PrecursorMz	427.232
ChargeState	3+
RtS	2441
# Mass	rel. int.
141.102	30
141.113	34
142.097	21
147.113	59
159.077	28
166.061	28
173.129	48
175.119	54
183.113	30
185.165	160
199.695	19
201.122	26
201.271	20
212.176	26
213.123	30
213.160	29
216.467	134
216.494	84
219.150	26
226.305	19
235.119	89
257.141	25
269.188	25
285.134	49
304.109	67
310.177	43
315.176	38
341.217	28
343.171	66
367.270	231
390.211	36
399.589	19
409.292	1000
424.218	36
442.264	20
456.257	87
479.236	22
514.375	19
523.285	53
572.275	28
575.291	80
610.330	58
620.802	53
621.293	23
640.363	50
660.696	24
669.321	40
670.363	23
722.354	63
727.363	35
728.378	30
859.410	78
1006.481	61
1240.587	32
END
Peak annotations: 147.113 y1 | 310.177 y2 | 315.176 a3 | 343.171 b3 | 424.218 y3 | 456.257 b4 | 523.285 y4 | 610.330 b6 | 670.363 y5 | 727.363 y6
Suggested sequence: GRELPGFVNYK
Posterior probability: 0.90
Modifications: none; Matched intensity: 14%; Backbone bonds with an ion: 8 of 10; Measured neutral mass: 1278.674 Da; Stretches of unproven order: G1-E3
Apparently also in the isolation window: VLSAPPHFHFGQTNR, 4+, precursor 427.72. Ions: 175.119 y1 | 213.160 b2 | 390.211 y3 | 575.291 y5 | 722.354 y6 | 859.410 y7 | 1006.481 y8 | 1240.587 y10

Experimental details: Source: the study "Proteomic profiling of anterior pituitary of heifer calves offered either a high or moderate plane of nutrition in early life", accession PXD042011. This one is from Bos taurus. The study asks how an enhanced plane of nutrition in early life affects the anterior pituitary proteome of heifer calves. Calves were fed a high or moderate plane of nutrition from 3 to 21 weeks of age. Anterior pituitary tissue was then harvested for label-free proteomics. The sample: material: anterior pituitary; time: 21 weeks of age. Digest: trypsin. Fragmentation: HCD; instrument: Q Exactive HF.